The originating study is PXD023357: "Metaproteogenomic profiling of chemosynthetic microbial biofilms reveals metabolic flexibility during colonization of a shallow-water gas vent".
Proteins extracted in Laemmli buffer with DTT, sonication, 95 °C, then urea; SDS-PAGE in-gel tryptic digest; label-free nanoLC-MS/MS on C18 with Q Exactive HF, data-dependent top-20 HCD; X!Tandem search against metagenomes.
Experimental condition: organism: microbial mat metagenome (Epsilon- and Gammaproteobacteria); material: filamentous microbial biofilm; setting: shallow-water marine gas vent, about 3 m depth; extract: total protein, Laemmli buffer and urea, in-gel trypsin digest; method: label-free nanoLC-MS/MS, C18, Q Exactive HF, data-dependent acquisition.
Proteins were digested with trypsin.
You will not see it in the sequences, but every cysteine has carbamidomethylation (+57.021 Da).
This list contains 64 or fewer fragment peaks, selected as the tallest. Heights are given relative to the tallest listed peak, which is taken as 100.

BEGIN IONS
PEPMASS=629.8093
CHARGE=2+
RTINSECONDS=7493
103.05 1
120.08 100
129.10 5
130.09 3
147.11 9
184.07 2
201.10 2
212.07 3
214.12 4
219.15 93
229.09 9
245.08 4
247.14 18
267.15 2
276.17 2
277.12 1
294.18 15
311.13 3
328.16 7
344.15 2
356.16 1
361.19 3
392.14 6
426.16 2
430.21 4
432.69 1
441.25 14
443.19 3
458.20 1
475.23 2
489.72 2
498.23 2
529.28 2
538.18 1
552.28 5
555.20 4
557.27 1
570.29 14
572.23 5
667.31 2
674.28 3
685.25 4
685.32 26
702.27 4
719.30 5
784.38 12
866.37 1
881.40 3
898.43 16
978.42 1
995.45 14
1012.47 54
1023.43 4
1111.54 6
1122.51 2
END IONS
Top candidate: FVNNVDEFFK (prob. 99%)
PTMs: none; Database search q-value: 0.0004; Order not shown by the fragments: none
Annotation:
imm(F): 120.08
a2: 219.15
y8: 1012.47
y5: 685.32
b2: 247.14
y7: 898.43
y2: 294.18
y3: 441.25
y4: 570.29
y8-NH3: 995.45
y6: 784.38
int NN: 229.09
y1: 147.11
int VNN: 328.16
int DEF: 392.14
y9: 1111.54
y1-H2O: 129.10
y4-H2O: 552.28
int DE: 245.08
int VN: 214.12
b3: 361.19
int NNVD: 443.19
y1-NH3: 130.09
y7-NH3: 881.40
int VDE: 344.15
b4: 475.23
int NN-CO: 201.10
y2-H2O: 276.17
y8-NH3²⁺: 498.23
y5-H2O: 667.31
int EF: 277.12
b4-NH3: 458.20
b5-NH3: 557.27